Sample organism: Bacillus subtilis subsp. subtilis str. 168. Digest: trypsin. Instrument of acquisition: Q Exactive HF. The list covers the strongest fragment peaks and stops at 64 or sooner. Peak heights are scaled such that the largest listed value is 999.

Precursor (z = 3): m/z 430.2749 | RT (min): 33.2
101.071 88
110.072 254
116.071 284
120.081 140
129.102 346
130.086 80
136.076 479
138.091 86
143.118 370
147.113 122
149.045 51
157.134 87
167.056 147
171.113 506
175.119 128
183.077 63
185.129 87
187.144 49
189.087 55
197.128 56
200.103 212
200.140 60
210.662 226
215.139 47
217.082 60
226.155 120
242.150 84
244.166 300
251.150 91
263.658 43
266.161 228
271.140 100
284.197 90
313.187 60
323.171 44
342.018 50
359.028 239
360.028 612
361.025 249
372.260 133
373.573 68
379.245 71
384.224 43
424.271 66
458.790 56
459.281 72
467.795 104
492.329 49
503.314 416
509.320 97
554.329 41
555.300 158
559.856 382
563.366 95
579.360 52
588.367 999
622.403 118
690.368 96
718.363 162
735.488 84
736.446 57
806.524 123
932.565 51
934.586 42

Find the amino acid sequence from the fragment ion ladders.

For the precursor at m/z 430.2749 in charge state 3+, the neutral mass is 1287.803 Da.

y ions in order from the C-terminus, measured from water plus a proton (19.018):
y1 147.113: +128.095 = K
y2 244.166: +97.053 = P
y3 372.260: +128.094 = K
y4 509.320: +137.060 = H
y5 622.403: +113.083 = L/I
y6 735.488: +113.085 = L/I
y7 806.524: +71.036 = A
y8 934.586: +128.062 = Q
MH+ exceeds the last y ion by 354.22, corresponding to an unread stretch

Start at 1.007 (a proton) and follow the b series from the N-terminus:
b2 171.113: +170.106 = tentatively A + V, or G + L/I, order unknown
b3 284.197: +113.084 = L/I
b ion 554.329: +270.132 = tentatively N + R, order unknown

From b 284.197, y 934.586 and the neutral mass: 71.03 = A

Putting the steps together: [170.106 Da]LAQALLHKPK. This is not a full sequence. Any L could be I.

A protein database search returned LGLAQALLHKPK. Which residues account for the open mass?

The gap of 170.106 is LG, calculated 170.106.
Calculated mass 1287.803 Da; observed 1287.803 Da.

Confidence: confident
Annotated peaks: y11++ 588.37; b2+ 171.11; y9++ 503.31; y10++ 559.86; a2+ 143.12; y1-H2O+ 129.10; y2+ 244.17; imm. H 110.07; internal-HK 266.16; internal-AQ 200.10; y3+ 372.26; y7+ 806.52; y1+ 147.11; y2-H2O+ 226.16; y5+ 622.40; y8++ 467.80; internal-AQA 271.14; y4+ 509.32; internal-LH 251.15; b3+ 284.20; imm. Q 101.07; internal-LA 185.13; internal-LA-CO 157.13; y6+ 735.49; internal-GLA 242.15; y1-NH3+ 130.09; b9++ 459.28; internal-LHK 379.25; y10+++ 373.57; p-H2O+++ 424.27; internal-LAQ 313.19; internal-LLHK 492.33; internal-LAQA 384.22; y8+ 934.59; b6+ 554.33